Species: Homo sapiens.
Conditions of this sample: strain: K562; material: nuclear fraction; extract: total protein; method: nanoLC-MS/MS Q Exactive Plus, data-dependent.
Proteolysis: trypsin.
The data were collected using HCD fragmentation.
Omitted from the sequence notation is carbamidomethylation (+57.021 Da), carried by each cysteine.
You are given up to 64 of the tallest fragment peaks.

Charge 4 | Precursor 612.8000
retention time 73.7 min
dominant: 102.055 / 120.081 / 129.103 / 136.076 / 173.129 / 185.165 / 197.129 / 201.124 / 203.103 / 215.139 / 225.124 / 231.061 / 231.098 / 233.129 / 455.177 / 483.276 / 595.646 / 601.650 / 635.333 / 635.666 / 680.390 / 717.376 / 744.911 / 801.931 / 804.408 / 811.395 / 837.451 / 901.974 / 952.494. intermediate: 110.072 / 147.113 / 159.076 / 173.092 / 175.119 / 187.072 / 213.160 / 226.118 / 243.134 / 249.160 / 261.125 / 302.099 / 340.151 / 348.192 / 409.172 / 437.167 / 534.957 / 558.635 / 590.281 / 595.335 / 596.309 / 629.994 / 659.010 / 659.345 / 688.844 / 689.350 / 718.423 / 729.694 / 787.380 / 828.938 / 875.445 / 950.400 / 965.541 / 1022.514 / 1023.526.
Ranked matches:
1. ELDDATEANEGLSREVSTLKNR at M+1 [90%]
Modified residues: none
Chemical formula: C99H167N31O41
Monoisotopic mass: 2446.1936 Da
Intensity explained: 60%
Bonds covered: 11 of 21
Source protein: Myosin-10 (MYH10, P35580)
Location: 1906-1927
Taxon: Homo sapiens
Neutral mass: 2447.171 Da (M+1 peak)
Ions assigned: 102.055 = a1, 159.076 = internal-DA-CO, 173.092 = internal-AT, 173.129 = internal-LS-CO, 175.119 = y1, 187.072 = internal-DA, 201.124 = internal-LS, 203.103 = internal-TE-CO, 215.139 = a2, 225.124 = b2-H2O, 231.061 = internal-DD, 231.098 = internal-TE, 243.134 = b2, 302.099 = internal-DDA, 340.151 = b3-H2O, 455.177 = b4-H2O, 534.957 = y14+++, 558.635 = y15+++, 595.335 = y10++, 601.650 = y16+++, 635.333 = y17+++, 635.666 = y17+++ 13C, 659.010 = y18+++, 659.345 = y18+++ 13C, 680.390 = y12++, 718.423 = y6, 744.911 = y13++, 801.931 = y14++, 828.938 = y15-NH3++, 837.451 = y15++, 901.974 = y16++, 952.494 = y17++